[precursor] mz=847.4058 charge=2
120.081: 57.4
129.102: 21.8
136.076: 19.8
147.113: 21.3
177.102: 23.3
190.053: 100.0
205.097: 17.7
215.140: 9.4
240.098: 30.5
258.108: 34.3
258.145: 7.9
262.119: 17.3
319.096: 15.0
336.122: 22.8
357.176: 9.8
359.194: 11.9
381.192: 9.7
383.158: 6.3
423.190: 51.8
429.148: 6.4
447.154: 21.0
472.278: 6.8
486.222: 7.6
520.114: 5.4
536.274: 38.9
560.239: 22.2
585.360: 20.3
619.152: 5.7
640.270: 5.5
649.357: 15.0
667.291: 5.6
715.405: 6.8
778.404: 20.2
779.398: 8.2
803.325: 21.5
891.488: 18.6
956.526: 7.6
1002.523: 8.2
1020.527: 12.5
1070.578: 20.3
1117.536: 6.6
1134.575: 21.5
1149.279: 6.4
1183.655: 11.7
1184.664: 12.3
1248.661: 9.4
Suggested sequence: [Acetyl]-M[Oxidation]EQLNELELLM[Oxidation]EK, 99%
Calculated monoisotopic mass: 1692.7950 Da; Precursor mass error: +1.2 ppm; Matched intensity: 74%; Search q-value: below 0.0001; Protein: DNA replication ATP-dependent helicase/nuclease DNA2 (DNA2, P51530); Stretches of unproven order: M11-E12
Assignments: y1 = 147.113, y3 = 423.190, y4 = 536.274, y5 = 649.357, y6 = 778.404, y7 = 891.488, y8 = 1020.527, y9 = 1134.575, b1 = 190.053, b2 = 319.096, b3 = 447.154, b4 = 560.239, b6 = 803.325, y1-H2O = 129.102, y2-H2O = 258.145, y3-CH4SO = 359.194, y4-CH4SO = 472.278, y5-CH4SO = 585.360, y6-NH3²⁺ = 381.192, y8-CH4SO = 956.526, y8-H2O = 1002.523, y9-CH4SO = 1070.578, y9-NH3 = 1117.536, y10-CH4SO = 1183.655, b3-CH4SO = 383.158, b3-H2O = 429.148, int EQ-H2O = 240.098, int EQ = 258.108, int LNE = 357.176, int NELE = 486.222, y10-CH4SO+i = 1184.664

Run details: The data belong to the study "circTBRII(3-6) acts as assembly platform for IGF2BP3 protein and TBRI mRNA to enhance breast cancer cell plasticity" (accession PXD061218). Source organism: Homo sapiens. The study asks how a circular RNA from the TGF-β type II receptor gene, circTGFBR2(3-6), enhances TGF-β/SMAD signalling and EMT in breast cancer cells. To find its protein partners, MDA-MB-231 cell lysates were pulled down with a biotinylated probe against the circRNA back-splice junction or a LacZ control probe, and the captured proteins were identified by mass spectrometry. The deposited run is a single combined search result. Recorded for this sample: strain: MDA-MB-231; material: cell lysate; extract: RNA pull-down with biotinylated antisense probe, on-bead tryptic digest. The protein sample was treated with trypsin for digestion. Peptides were fragmented with HCD and the spectra were recorded on Orbitrap Exploris 480.